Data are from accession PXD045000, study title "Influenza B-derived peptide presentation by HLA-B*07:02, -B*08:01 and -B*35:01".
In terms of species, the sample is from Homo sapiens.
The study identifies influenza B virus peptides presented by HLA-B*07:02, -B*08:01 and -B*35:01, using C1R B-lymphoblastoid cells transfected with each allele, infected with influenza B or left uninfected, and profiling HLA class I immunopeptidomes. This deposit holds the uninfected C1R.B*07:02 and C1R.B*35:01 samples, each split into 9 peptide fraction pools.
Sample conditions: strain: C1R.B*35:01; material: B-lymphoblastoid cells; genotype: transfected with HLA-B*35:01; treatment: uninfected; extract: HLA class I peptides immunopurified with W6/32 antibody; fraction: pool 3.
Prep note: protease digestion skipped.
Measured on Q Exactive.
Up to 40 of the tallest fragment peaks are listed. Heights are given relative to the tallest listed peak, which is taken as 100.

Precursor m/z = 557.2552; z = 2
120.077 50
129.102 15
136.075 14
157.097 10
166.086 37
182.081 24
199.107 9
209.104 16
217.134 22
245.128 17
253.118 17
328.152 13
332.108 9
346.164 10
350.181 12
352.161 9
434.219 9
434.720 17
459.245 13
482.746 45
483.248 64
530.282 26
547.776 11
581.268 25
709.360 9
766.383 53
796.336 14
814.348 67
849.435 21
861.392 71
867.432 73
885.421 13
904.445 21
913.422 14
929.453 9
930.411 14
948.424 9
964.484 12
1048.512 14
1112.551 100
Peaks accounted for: {"y1 +F": 166.086, "y2 +S": 253.118, "b2 +HA": 209.104, "b3 +H": 346.164, "b4 +L": 459.245, "b5 +A": 530.282, "b8 +SED": 861.392, "b9 +S": 948.424, "b3-H2O": 328.152, "b9-H2O": 930.411, "internal-SED": 332.108}
Best candidate: HAHLASEDSF
Confidence: 99%
Molecular formula: C48H68N14O17
Precursor mass error: +6.4 ppm
Backbone bonds with an ion: 6 of 9
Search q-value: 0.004
Source protein: Ankyrin repeat domain-containing protein 10 (ANKRD10, Q9NXR5)
Protein positions: 47-56
Organism: Homo sapiens
Precursor neutral mass: 1112.496 Da
Residues the ladder does not order: H1-A2, S6-D8
Probably co-isolated: FPTGKSDRGF [z=2] - b2 245.128, y5 581.268, y6 709.360, y7 766.383, y8 867.432, y9 964.484